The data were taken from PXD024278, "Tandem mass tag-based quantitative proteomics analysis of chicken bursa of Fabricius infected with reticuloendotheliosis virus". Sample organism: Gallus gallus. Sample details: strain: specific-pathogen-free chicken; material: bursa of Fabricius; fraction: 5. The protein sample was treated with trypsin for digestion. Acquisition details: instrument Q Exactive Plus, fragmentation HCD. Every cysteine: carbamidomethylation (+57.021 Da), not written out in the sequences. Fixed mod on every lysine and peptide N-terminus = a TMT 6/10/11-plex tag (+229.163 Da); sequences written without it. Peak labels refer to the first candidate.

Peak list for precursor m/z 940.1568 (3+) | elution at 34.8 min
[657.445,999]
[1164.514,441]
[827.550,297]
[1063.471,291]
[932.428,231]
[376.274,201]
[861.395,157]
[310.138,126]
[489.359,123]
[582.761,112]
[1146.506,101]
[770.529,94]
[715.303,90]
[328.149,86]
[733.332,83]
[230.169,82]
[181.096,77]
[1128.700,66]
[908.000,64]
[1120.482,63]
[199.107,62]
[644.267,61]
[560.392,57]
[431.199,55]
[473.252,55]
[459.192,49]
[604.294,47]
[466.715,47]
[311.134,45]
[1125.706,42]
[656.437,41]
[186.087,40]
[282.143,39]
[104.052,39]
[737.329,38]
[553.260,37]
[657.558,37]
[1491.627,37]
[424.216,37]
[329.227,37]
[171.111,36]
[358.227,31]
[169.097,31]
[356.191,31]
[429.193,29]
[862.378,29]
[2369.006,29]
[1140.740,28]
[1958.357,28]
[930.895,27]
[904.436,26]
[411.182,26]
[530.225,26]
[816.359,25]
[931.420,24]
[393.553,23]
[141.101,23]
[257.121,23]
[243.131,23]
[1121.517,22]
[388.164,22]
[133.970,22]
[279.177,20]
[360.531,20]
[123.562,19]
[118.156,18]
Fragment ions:
376.274: y1 +K
489.359: y2 +L
560.392: y3 +A
657.445: y4 +P
329.227: y4²⁺
770.529: y5 +L
827.550: y6 +G
1125.706: y9 +NAL
358.227: b1 +Q
473.252: b2 +D
604.294: b3 +M
733.332: b4 +E
861.395: b5 +Q
932.428: b6 +A
1063.471: b7 +M
1164.514: b8 +T
1146.506: b8-H2O
904.436: a6
141.101: internal-PA-CO
169.097: internal-PA
171.111: internal-LG
181.096: internal-TP-H2O
186.087: internal-AN
199.107: internal-TP
257.121: internal-ANA
310.138: internal-PTE-H2O
328.149: internal-PTE
356.191: internal-NALG
388.164: internal-MANA
429.193: internal-TPTE
530.225: internal-PTEMA
644.267: internal-PTEMAN
104.052: immonium M
230.169: cleaved tag
Assignment: QDMEQAMTPTEMANALGLPALK
Reliability: near certain
Modified residues: only the fixed ones
Molecular formula: C115[13C]8H206N28[15N]2O38S3
Mass error: +0.2 ppm
Matched intensity: 77%
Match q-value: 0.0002
Taxon: Gallus gallus